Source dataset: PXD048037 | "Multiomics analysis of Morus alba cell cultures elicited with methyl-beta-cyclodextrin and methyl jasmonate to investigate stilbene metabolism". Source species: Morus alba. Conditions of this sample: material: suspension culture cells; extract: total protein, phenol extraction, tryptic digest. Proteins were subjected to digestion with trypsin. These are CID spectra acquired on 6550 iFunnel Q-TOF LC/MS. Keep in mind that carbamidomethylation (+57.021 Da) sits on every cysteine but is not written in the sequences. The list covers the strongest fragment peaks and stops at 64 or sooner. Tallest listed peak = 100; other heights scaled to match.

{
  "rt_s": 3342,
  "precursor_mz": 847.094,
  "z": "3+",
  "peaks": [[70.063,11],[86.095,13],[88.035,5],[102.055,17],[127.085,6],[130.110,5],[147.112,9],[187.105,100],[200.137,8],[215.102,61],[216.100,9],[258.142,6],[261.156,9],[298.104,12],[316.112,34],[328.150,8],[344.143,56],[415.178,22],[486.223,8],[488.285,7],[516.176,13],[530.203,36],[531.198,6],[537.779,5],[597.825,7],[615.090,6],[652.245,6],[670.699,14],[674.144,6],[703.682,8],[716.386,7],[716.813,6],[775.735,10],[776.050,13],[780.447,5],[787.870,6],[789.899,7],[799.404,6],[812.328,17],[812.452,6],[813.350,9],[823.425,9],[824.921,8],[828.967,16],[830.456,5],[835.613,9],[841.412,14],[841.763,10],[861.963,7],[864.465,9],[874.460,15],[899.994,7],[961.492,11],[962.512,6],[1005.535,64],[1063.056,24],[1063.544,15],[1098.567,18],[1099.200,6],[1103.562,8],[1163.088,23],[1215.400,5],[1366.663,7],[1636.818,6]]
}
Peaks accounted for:
mz,ion
70.06,immonium P
86.10,immonium L/I
102.06,immonium E
147.11,y1
187.11,a2
215.10,b2
258.14,internal ISG
261.16,y2
298.10,internal EAD-H2O
316.11,internal EAD
344.14,b3
415.18,b4
488.29,y4
530.20,b5
716.39,y6
789.90,b15++
812.33,b8
841.41,prec-NH3+++
864.47,y16++
874.46,y8
899.99,y17++
961.49,y9
1005.54,y19++
1063.06,y20++
1098.57,y21++
1163.09,y22++
Possible identities:
* DVEADPNAATRPVEISGTLDNINK (99%)
Mods: none | Formula: C106H175N31O41 | Matched intensity: 67% | Cleavages seen: 12 of 23 | Protein match: Far upstream element-binding protein 3 (L484_026110, W9RG82) | Precursor neutral mass: 2538.260 Da | Stretches of unproven order: D1-V2, P6-N7, A9-I15, G17-T18, L19-D20, N21-I22